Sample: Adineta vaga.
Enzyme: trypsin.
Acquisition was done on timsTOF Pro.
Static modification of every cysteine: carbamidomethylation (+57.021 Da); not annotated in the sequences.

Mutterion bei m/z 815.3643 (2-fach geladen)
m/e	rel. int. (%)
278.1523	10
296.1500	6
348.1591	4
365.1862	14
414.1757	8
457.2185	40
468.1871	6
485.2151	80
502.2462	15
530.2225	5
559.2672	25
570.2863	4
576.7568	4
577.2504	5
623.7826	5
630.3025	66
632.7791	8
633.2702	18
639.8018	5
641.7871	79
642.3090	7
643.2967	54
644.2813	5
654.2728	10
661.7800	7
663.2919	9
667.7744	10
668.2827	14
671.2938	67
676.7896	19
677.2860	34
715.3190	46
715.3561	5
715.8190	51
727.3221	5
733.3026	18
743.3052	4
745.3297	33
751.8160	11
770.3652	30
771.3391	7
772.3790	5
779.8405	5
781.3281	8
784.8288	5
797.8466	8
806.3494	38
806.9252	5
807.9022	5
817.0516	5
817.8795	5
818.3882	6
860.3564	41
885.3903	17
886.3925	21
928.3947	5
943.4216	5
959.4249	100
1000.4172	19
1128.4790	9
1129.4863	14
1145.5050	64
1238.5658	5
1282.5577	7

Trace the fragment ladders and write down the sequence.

A neutral mass of 1628.714 Da follows from the precursor at m/z 815.3643 with charge 2+.

y ladder as read from the C-terminus, with water plus a proton (19.018) as the base:
y2 278.1523: +259.1345 = possibly K + M (order not shown)
y3 365.1862: +87.0339 = S
y4 502.2462: +137.0600 = H
y5 559.2672: +57.0210 = G
y6 630.3025: +71.0353 = A
y7 745.3297: +115.0272 = D
y8 860.3564: +115.0267 = D
y9 959.4249: +99.0685 = V
y10 1145.5050: +186.0801 = W
y11 1282.5577: +137.0527 = H
End of the y ladder to MH+: 347.16 = residues not identified by this step

We read the b series from the N-terminus, starting from a proton (1.007):
b(n) 348.1591: +347.1518 = residues not identified by this step
b(n) 485.2151: +137.0560 = H
b(n) 671.2938: +186.0787 = W
b(n) 770.3652: +99.0714 = V
b(n) 885.3903: +115.0251 = D
b(n) 1000.4172: +115.0269 = D
b(n) 1128.4790: +128.0618 = possibly Q, or A + G (order not shown)

Sequence with mass gaps: {347.1518}HWVDDAGHS{259.1345}.

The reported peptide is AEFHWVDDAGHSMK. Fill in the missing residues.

AEF accounts for the 347.1518 gap (calc. 347.148).
MK accounts for the 259.1345 gap (calc. 259.135).
Its calculated mass is 1628.704 Da, and the precursor gives 1628.714.

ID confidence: 0.99
Marked peaks: 278.1523 [y2]; 365.1862 [y3]; 502.2462 [y4]; 559.2672 [y5]; 630.3025 [y6]; 745.3297 [y7]; 860.3564 [y8]; 959.4249 [y9]; 1145.5050 [y10]; 1282.5577 [y11]; 641.7871 [y11++]; 715.3190 [y12++]; 779.8405 [y13++]; 348.1591 [b3]; 485.2151 [b4]; 671.2938 [b5]; 770.3652 [b6]; 885.3903 [b7]; 1000.4172 [b8]; 1128.4790 [b10]; 633.2702 [b11++]; 676.7896 [b12++]; 727.3221 [y7-H2O]; 632.7791 [y11-H2O++]; 667.7744 [b12-H2O++]; 733.3026 [b13-H2O++]; 457.2185 [a4]; 643.2967 [a5]; 806.3494 [precursor-H2O++]; 414.1757 [EFH internal]; 570.2863 [FHWV internal]; 715.8190 [y12++ 13C]